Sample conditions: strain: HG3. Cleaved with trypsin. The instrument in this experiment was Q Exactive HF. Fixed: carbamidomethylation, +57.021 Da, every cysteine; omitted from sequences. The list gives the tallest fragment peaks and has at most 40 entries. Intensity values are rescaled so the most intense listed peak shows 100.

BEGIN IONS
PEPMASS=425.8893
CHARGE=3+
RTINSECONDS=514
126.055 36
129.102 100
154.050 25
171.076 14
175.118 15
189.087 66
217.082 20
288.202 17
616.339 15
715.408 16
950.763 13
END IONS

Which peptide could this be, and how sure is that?
1) SEDTKVQAELR | 99%

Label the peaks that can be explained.
y1 175.118
a2 189.087
b2 217.082
y2 288.202
y5 616.339
y6 715.408

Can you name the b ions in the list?
b2.